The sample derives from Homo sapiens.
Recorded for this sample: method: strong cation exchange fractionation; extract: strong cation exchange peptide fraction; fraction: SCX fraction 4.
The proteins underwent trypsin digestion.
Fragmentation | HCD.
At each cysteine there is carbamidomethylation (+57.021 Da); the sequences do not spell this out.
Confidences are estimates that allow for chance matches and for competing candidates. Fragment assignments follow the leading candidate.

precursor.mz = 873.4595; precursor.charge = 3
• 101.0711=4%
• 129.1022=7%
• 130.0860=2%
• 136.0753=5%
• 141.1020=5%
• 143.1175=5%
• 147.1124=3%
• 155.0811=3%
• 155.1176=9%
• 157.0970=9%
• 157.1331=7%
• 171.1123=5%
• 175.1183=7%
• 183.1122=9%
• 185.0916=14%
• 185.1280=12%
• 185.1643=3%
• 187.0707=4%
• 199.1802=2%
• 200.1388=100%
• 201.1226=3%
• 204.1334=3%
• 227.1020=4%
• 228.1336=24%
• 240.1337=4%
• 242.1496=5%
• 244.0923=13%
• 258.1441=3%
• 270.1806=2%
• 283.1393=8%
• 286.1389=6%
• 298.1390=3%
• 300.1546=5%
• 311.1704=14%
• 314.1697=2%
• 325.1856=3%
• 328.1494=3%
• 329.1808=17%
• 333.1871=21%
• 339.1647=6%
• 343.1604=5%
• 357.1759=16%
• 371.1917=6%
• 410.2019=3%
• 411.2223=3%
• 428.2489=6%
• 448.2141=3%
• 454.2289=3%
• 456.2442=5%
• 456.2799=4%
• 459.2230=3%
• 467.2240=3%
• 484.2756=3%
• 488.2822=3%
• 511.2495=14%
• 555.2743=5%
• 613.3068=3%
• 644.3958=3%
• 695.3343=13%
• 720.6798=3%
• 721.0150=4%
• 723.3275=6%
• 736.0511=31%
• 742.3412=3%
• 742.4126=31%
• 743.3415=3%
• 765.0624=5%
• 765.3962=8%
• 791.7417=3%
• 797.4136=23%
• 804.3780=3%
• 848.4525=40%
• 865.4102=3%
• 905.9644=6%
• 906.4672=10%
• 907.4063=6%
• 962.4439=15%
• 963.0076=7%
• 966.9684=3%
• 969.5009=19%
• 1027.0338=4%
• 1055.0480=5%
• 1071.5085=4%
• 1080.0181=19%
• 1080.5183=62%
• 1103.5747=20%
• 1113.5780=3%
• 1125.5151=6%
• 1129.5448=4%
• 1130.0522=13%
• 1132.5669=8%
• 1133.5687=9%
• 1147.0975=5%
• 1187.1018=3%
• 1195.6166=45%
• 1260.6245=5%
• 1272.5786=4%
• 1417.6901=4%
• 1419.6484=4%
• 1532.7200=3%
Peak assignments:
mz,ion
175.12,y(1)
333.19,y(3)
448.21,y(4)
804.38,y(7)
1113.58,y(10)
742.41,y(13)++
848.45,y(15)++
905.96,y(16)++
1055.05,y(19)++
1103.57,y(20)++
1147.10,y(21)++
765.06,y(21)+++
1195.62,y(22)++
797.41,y(22)+++
228.13,b(2)
325.19,b(3)
1187.10,y(22)-NH3++
200.14,a(2)
283.14,PGQ internal
339.16,PSPG internal
357.18,QLD internal
454.23,QLDP internal
467.22,PSPGQ internal
511.25,PGQLD internal
101.07,immonium Q
765.40,y(21)+++ 13C
906.47,y(16)++ 13C
Possible identities:
1. NIPSPGQLDPDTRIPVINLEDGTR via the M+1 peak (90%)
Formula: C112H185N33O39 | Calculated monoisotopic mass: 2616.3507 Da | Protein: Chromodomain-helicase-DNA-binding protein 7 (CHD7, Q9P2D1)